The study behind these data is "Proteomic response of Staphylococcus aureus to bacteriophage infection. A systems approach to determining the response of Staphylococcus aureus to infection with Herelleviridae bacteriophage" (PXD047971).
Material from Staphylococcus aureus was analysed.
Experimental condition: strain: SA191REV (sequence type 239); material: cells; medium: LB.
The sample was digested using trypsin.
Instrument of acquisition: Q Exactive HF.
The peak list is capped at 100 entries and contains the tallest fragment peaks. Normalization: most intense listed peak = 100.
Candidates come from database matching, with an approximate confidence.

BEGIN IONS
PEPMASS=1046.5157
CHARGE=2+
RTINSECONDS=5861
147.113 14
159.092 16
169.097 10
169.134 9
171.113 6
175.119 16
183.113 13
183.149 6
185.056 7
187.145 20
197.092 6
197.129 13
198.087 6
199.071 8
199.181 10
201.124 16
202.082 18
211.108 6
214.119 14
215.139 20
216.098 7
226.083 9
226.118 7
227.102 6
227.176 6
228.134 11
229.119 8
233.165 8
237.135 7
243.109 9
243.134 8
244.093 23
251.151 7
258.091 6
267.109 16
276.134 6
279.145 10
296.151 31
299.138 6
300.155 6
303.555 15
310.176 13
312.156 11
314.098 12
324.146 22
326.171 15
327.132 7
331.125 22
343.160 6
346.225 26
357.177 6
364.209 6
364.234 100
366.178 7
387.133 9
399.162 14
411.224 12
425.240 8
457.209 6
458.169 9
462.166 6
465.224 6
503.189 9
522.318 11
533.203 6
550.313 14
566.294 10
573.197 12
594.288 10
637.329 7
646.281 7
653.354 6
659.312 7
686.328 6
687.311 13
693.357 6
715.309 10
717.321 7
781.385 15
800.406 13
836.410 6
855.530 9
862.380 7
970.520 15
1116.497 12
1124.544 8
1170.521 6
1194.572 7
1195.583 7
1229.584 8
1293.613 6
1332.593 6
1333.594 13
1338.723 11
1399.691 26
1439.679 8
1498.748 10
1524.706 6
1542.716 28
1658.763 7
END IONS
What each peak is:
- b3, 364.234
- y13, 1542.716
- b3-H2O, 346.225
- ADG internal, 244.093
- immonium W, 159.092
- y8, 970.520
- y1, 147.113
- b4, 550.313
- y2, 310.176
- PC[Carbamidomethyl]EAD internal, 573.197
- y3, 411.224
- a4, 522.318
- a2, 199.181
- PC[Carbamidomethyl]EA internal, 458.169
- PC[Carbamidomethyl]E internal, 387.133
- b12, 1439.679
- ADGL internal, 357.177
- y5, 653.354
- y13-H2O, 1524.706
- b2, 227.176
Likeliest peptide: LIHWPC[Carbamidomethyl]EADGLFLETYK
Conf.: 99%
Mods: carbamidomethylation on C6; Molecular formula: C98H142N22O27S; Calculated mass: 2091.0135 Da; Mass error: +1.6 ppm; Explained intensity: 30%; Cleavages seen: 8 of 16; Measured neutral mass: 2091.017 Da; Peptide ends: one end was not made by the enzyme; Order not fixed by the main ion series: P5-D9, G10-F12, L13-E14